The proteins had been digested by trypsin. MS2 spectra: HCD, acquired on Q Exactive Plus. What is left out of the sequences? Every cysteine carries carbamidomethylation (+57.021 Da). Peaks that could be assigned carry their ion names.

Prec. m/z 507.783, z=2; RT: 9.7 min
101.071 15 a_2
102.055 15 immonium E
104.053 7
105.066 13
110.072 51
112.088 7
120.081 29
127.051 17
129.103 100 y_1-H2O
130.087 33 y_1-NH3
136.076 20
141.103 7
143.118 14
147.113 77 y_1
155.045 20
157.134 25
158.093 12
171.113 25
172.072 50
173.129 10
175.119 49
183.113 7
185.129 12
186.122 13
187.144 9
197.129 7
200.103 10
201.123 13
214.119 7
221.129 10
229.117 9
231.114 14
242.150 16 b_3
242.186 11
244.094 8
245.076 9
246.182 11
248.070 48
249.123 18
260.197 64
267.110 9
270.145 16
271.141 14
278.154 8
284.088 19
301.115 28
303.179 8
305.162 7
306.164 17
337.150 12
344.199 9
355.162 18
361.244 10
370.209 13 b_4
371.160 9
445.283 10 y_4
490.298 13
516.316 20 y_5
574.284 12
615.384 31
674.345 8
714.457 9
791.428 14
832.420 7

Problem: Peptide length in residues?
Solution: Residue count: 10.

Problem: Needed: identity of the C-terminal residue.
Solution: Lysine, symbol K.

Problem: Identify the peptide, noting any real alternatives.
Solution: AGLQEALGQK (99%)

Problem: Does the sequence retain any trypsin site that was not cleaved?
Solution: There are none.

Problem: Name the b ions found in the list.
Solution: b3 and b4.